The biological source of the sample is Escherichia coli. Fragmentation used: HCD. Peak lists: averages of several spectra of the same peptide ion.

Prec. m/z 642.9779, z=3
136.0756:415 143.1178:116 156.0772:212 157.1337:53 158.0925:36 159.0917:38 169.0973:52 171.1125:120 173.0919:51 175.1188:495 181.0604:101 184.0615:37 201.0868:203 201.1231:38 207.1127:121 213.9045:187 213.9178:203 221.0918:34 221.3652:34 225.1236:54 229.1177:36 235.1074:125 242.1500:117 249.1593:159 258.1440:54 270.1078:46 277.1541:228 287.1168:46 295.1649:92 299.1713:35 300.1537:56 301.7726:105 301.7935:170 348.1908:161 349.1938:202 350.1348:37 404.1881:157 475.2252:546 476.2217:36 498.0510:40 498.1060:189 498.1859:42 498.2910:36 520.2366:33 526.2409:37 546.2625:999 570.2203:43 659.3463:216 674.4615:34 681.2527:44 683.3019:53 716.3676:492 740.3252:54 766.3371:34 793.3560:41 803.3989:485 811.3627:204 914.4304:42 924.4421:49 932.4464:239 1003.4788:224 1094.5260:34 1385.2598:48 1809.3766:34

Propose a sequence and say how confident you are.
LQGYYDALAESGIAANDR [almost certain, 99%]

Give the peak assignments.
y1+ = 175.1188 | y3+ = 404.1881 | y4+ = 475.2252 | y5+ = 546.2625 | y6+ = 659.3463 | y7+ = 716.3676 | y8+ = 803.3989 | y9+ = 932.4464 | y10+ = 1003.4788 | b2+ = 242.1500 | b3+ = 299.1713 | b6+ = 740.3252 | b7+ = 811.3627 | b8+ = 924.4421 | y1-NH3+ = 158.0925 | y9-H2O+ = 914.4304 | b2-NH3+ = 225.1236 | b7-H2O+ = 793.3560 | internal-GI-CO = 143.1178 | internal-GI = 171.1125 | internal-AE-CO = 173.0919 | internal-AE = 201.0868 | internal-GY = 221.0918 | internal-SGI = 258.1440 | internal-DAL = 300.1537 | internal-YDA = 350.1348 | imm Y = 136.0756 | y4+ iso1 = 476.2217

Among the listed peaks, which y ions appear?
y1, y3, y4, y5, y6, y7, y8, y9 and y10.

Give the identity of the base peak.
m/z 546.2625 is y5+: the last 5 residues (AANDR), charge 1+.